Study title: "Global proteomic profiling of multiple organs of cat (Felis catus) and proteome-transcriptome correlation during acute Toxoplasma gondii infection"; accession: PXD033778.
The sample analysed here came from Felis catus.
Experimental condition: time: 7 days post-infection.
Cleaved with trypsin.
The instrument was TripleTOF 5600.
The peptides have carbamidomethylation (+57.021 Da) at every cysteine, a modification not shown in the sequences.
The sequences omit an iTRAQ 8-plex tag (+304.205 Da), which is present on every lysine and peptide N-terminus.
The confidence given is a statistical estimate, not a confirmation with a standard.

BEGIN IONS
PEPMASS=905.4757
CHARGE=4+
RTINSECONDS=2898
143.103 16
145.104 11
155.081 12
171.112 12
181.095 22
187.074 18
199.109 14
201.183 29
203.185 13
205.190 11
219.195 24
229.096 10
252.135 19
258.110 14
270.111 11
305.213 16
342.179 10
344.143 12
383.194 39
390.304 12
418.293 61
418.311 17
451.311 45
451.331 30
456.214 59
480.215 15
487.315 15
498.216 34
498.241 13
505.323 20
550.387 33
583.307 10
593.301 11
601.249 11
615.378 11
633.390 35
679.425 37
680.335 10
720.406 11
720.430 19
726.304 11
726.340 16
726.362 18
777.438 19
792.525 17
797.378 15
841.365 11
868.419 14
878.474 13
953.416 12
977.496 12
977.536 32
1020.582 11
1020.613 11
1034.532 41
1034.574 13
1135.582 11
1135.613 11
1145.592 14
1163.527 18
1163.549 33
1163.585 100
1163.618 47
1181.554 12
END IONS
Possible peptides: {"LSQSGEAGEPTAADPGLDDLDAALNNLEVK": "probable"}
Modified residues: only the fixed ones | Chemical formula: C140[13C]14H252N40[15N]2O57 | Calculated monoisotopic mass: 3617.8522 Da | Precursor error: +5.9 ppm | Intensity explained: 49% | Organism: Felis catus
Ions assigned:
b9	1163.585
b1	418.293
y1	451.311
b8	1034.532
int. DPGL	383.194
y3	679.425
b3	633.390
int. PGLDD	498.216
y2	550.387
b7	977.536
b2	505.323
b5	777.438
b4	720.430
y4	792.525
cleaved tag	305.213
b2-18	487.315
int. GEA	258.110
b9-18	1145.592
int. LDD	344.143
a1	390.304
b3-18	615.378
y6	1020.613
int. DPG	270.111
int. LNN	342.179